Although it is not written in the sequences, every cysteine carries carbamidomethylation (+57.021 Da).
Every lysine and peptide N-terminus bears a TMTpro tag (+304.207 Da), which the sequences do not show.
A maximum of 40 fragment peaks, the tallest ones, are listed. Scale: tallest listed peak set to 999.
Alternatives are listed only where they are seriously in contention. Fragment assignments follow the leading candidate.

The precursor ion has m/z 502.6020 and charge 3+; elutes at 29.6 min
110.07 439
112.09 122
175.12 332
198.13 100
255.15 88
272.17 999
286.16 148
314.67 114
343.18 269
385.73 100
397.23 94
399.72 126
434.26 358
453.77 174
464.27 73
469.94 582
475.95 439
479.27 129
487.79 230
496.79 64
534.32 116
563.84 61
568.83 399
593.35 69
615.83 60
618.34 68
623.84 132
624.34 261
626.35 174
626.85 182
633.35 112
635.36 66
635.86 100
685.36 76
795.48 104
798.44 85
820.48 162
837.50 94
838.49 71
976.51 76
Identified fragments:
- y2+, 272.17
- parent-H3PO4+++, 469.94
- immonium H, 110.07
- b8-H3PO4++, 568.83
- b1+, 434.26
- y1+, 175.12
- b4++, 343.18
- y9-H3PO4++, 487.79
- b2++, 286.16
- b5++, 399.72
- immonium R-NH3, 112.09
- b7++, 534.32
- b3++, 314.67
- y8-H3PO4+, 837.50
- y2-NH3+, 255.15
- b5+, 798.44
- b4+, 685.36
Proposed sequence: EHGGLIRS[+79.9663]PR (almost certain, 99%)
Calculated mass: 1504.7836 Da
Precursor error: +0.4 ppm
Intensity explained: 61%
Bond coverage: 8 of 9
Measured neutral mass: 1504.784 Da
Peptide ends: one end was not made by the enzyme

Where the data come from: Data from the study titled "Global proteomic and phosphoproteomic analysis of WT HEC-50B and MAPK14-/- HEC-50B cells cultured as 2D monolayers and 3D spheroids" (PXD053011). Organism(s): Homo sapiens. Conditions of this sample: strain: HEC-50B; material: cells; time: 12 days culture; extract: phosphopeptides (Fe-NTA enrichment); mixed conditions: wild type and MAPK14 knockout, 2D monolayer and 3D spheroid; fraction: 1. Cleaved with trypsin. MS2 spectra: HCD, acquired on Orbitrap Exploris 480.